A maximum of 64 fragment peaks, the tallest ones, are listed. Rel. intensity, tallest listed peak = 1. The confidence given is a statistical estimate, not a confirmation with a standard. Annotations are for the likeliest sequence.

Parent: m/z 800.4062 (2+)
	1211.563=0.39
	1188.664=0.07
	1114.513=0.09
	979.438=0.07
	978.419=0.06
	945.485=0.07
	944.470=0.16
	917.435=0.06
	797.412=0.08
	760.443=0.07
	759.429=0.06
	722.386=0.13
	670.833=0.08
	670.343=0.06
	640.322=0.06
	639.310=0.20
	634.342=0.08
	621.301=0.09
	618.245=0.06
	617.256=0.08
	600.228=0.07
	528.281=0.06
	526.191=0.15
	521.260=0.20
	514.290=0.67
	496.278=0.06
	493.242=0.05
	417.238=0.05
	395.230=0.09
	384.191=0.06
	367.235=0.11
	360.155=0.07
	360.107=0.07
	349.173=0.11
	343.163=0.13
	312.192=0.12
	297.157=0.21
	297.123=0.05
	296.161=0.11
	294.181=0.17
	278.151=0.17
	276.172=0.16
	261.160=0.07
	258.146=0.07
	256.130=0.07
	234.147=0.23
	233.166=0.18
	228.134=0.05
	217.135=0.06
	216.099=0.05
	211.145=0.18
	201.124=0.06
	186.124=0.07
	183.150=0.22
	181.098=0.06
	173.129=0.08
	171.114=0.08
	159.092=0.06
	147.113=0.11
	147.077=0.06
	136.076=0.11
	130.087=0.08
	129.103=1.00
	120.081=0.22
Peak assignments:
  147.113 y1 +K
  234.147 y2 +S
  349.173 y3 +D
  1114.513 y9
  1211.563 y10 +P
  670.343 y11++ +K
  261.160 b2 +LF
  129.103 y1-H2O
  130.087 y1-NH3
  233.166 a2
  120.081 immonium F
Putative peptide: LFKPFDEQFVDSK (confidence 0.99)
Mods: none; Molecular formula: C76H110N16O22; Theoretical neutral mass: 1598.7981 Da; Error: -0.1 ppm; Matched intensity: 31%; Cleavages seen: 6 of 12

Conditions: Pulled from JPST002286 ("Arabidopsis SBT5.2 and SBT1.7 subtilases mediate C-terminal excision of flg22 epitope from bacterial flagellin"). The study sought Arabidopsis apoplastic proteases that cleave bacterial flagellin at the C-terminus of the flg22 epitope. Proteins secreted into submerged culture medium were separated by native two-dimensional electrophoresis, active gel pieces were found with a fluorescence-quenching substrate and identified by in-gel digestion proteomics. Flagellin digests made with medium from wild-type and subtilase mutant plants were compared, and the leaf apoplast proteome was compared with the submerged culture medium proteome. Sample conditions: organism: Arabidopsis thaliana; strain: Columbia; material: submerged culture medium; genotype: wild type; medium: B5 liquid medium with 1% sucrose; extract: Lys-C/trypsin digest. The enzyme used for digestion was trypsin. Acquired on Q Exactive with HCD.